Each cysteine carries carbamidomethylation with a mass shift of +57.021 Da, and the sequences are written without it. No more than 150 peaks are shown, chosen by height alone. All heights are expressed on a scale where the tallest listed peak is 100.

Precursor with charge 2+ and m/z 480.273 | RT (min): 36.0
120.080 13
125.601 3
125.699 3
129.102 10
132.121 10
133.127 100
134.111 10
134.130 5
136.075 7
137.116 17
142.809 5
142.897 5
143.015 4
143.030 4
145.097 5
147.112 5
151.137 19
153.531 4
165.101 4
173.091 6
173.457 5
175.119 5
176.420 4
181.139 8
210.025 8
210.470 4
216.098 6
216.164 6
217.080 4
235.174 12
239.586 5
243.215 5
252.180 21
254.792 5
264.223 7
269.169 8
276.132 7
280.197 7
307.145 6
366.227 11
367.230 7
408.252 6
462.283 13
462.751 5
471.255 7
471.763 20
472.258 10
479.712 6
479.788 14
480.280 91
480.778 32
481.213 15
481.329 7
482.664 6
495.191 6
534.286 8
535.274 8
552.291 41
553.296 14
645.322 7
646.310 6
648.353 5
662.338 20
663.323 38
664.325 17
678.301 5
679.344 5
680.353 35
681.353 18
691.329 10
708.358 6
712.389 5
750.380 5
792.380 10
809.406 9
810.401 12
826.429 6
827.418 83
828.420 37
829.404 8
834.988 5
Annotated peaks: 151.137 y1 +K(+4), 366.227 y3 +NT, 552.291 y5 +GE, 680.353 y6 +Q, 827.418 y7 +F, 280.197 b2 +K(+4)F, 408.252 b3 +Q, 708.358 b6 +GEN, 809.406 b7 +T, 133.127 y1-H2O, 134.111 y1-NH3, 534.286 y5-H2O, 662.338 y6-H2O, 663.323 y6-NH3, 691.329 b6-NH3, 792.380 b7-NH3, 471.763 precursor-NH3²⁺, 216.098 NT internal, 276.132 FQ internal, 120.080 immonium F, 134.130 y1-H2O isotope, 553.296 y5 isotope, 664.325 y6-NH3 isotope, 681.353 y6 isotope, 828.420 y7 isotope
Leading candidate: K(+4)FQGENTK(+4)
Conf.: 0.99
PTMs: a SILAC label on K1 and a SILAC label on K8; Calculated monoisotopic mass: 958.5324 Da; Matched intensity: 52%; Source protein: Coiled-coil domain-containing protein 124 (CCDC124, Q96CT7); Residues: 4-11; Protein's organism: Homo sapiens; Precursor neutral mass: 958.531 Da

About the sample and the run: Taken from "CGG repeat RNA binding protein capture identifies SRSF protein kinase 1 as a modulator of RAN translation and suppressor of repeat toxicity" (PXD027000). In terms of species, the sample is from Homo sapiens. Sample details: strain: HEK293T; material: cells; extract: FLAG pull-down of PP7-tagged RNA. Proteins were digested with trypsin. Measured on Orbitrap Fusion (HCD).